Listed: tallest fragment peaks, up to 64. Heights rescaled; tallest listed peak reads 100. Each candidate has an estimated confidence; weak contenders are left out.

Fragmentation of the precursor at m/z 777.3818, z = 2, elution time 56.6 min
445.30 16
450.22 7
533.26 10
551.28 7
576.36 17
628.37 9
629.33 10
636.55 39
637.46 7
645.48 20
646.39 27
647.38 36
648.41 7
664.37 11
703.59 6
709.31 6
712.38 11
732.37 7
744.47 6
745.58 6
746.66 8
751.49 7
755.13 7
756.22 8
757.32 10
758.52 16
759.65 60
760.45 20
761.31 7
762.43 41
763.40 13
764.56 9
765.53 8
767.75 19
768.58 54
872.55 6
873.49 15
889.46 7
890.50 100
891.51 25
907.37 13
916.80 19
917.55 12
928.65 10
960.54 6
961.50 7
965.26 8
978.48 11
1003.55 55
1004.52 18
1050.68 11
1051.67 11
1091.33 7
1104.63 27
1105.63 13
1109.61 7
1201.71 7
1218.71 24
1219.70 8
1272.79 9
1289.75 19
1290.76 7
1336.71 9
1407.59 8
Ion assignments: 445.30 y4, 576.36 y5, 647.38 y6, 762.43 y7, 890.50 y8, 1003.55 y9, 1104.63 y10, 1218.71 y11, 1289.75 y12, 645.48 y12²⁺, 450.22 b4, 551.28 b5, 664.37 b6, 907.37 b8, 978.48 b9, 1109.61 b10, 1336.71 b12, 1407.59 b13, 629.33 y6-H2O, 744.47 y7-H2O, 872.55 y8-H2O, 873.49 y8-NH3, 1201.71 y11-NH3, 636.55 y12-H2O²⁺, 533.26 b5-H2O, 646.39 b6-H2O, 889.46 b8-H2O, 960.54 b9-H2O, 961.50 b9-NH3, 768.58 precursor-H2O²⁺, 648.41 y6 M+1, 763.40 y7 M+1, 891.51 y8 M+1, 1004.52 y9 M+1, 1105.63 y10 M+1, 1219.70 y11 M+1, 1290.76 y12 M+1
Best candidate: YTANTIQDAMNLAK (prob. 0.99)
PTMs: none; Chemical formula: C66H108N18O23S; Theoretical neutral mass: 1552.7555 Da; Precursor error: -4.2 ppm; Measured neutral mass: 1552.749 Da

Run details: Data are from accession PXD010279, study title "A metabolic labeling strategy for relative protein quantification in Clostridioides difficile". The sample under study is from Clostridioides difficile 630. The sample: strain: 630Δerm; material: cells; extract: cytosolic protein fraction; medium: brain heart infusion (BHI) complex medium; time: late exponential phase; internal standard: 15N-labelled cells grown on 15N-CDCM. The proteins underwent trypsin digestion. Data were collected with CID fragmentation on LTQ Orbitrap Velos. Expect fragment mass errors of up to 0.5 m/z.